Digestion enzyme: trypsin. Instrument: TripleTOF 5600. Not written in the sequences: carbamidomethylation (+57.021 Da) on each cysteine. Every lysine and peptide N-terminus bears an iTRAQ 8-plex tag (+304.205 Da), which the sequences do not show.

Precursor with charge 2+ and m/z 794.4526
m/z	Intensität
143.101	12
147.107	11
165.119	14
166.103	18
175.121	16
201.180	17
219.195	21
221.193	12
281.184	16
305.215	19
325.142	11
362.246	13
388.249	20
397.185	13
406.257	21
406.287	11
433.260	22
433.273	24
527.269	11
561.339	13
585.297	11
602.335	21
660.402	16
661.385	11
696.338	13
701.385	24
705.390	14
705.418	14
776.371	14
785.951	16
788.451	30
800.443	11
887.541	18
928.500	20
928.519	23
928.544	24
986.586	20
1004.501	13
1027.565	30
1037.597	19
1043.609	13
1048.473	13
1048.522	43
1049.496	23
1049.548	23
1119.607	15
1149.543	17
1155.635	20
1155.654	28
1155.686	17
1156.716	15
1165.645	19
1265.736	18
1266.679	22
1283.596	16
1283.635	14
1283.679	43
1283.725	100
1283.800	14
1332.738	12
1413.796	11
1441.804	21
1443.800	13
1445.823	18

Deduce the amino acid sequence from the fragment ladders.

Converting the precursor at m/z 794.4526 (2+) to neutral mass gives 1586.891 Da.

The y ladder begins at 19.018 (water plus a proton) and is read from the C-terminus:
y1 175.121: +156.103 = R
y? 602.335: +427.214 = residues not identified by this step
y? 701.385: +99.050 = V
y? 928.519: +227.134 = tentatively A + R, or L/I + N, or Q + V, order unknown
y? 1155.654: +227.135 = tentatively A + R, or L/I + N, or Q + V, order unknown
Interval from the last y ion to the full peptide (MH+): 432.24 = Q with the terminal +304.21

b series read N-terminus first; origin at a proton (1.007):
b1 433.273: +432.266 = Q with the terminal +304.21
b2 561.339: +128.066 = Q
b3 660.402: +99.063 = V
b4 788.451: +128.049 = Q
b6 986.586: +198.135 = maybe V + V
b7 1043.609: +57.023 = G
b? 1413.796: +370.187 = residues not identified by this step
From the last b ion to the whole peptide (MH+, less water): 156.09 = R

From b 788.451, y 701.385 and the neutral mass: 99.07 = V

That gives QQVQVVG(370.187 Da)R; these steps do not settle the rest.

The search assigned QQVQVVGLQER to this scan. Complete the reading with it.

LQE accounts for the 370.187 gap (calc. 370.185).
Whole peptide: calculated 1586.905 Da, measured 1586.891.

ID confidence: good
Peak assignments: 175.121 (y1) | 602.335 (y5) | 701.385 (y6) | 928.519 (y8) | 1155.654 (y10) | 433.273 (b1) | 561.339 (b2) | 660.402 (b3) | 788.451 (b4) | 887.541 (b5) | 986.586 (b6) | 1043.609 (b7) | 1156.716 (b8) | 1413.796 (b10) | 585.297 (y5-NH3) | 785.951 (p-NH3++) | 305.215 (intact tag)